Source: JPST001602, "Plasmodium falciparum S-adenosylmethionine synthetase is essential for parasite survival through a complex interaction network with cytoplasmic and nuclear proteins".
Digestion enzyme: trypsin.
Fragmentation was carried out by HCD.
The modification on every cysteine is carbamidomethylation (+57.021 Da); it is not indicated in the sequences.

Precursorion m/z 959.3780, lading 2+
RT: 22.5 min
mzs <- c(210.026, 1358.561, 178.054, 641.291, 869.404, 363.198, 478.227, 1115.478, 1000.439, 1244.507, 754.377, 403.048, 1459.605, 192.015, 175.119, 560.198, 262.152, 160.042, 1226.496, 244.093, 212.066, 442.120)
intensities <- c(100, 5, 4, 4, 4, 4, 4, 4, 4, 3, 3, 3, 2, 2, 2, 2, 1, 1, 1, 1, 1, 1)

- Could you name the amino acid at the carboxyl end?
  R, arginine.

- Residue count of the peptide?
  16 residues long.

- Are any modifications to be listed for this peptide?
  The answer is no.

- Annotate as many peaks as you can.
    175.119 y1
  262.152 y2
  363.198 y3
  442.120 b4-NH3
  478.227 y4
  560.198 b5
  641.291 y5
  754.377 y6
  869.404 y7
  1000.439 y8
  1115.478 y9
  1226.496 y10-H2O
  1244.507 y10
  1358.561 y11
  1459.605 y12

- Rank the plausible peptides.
  1) DDNNTNEDMDLYDTSR (firm)

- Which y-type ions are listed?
  y1, y2, y3, y4, y5, y6, y7, y8, y9, y10, y11 and y12.